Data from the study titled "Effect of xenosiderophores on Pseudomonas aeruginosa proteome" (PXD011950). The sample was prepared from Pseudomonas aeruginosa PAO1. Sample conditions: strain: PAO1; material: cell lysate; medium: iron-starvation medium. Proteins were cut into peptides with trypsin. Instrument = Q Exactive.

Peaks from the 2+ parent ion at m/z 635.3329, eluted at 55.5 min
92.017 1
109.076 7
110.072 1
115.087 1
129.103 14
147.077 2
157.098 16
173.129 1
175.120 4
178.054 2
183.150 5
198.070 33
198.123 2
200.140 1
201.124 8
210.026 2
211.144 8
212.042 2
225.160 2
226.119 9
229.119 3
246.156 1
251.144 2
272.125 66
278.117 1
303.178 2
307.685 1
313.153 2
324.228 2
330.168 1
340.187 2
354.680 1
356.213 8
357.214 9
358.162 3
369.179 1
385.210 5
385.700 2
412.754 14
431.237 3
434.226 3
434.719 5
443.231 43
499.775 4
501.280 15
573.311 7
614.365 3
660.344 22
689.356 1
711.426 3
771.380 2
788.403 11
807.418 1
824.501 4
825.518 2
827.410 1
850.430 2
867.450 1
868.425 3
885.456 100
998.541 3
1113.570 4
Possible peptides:
1) GVDLPQSAAQQR	99%
Chemical formula: C52H88N18O19
Calculated mass: 1268.6473 Da
Mass error: +3.1 ppm
Share of listed intensity explained: 75%
Bonds covered: 9 of 11
Species: Pseudomonas aeruginosa
Fragment assignments: 129.103 a2, 157.098 b2, 175.120 y1, 183.150 int. LP-28, 198.123 int. PQ-28, 201.124 int. DL-28, 211.144 int. LP, 226.119 int. PQ, 229.119 int. DL, 272.125 b3, 303.178 y2, 313.153 int. PQS, 357.214 a4, 385.210 b4, 385.700 y7-18^2, 431.237 y3, 434.226 y8-18^2, 434.719 y8-17^2, 443.231 y8^2, 499.775 y9^2, 573.311 y5, 660.344 y6, 771.380 y7-17, 788.403 y7, 867.450 y8-18, 868.425 y8-17, 885.456 y8, 998.541 y9, 1113.570 y10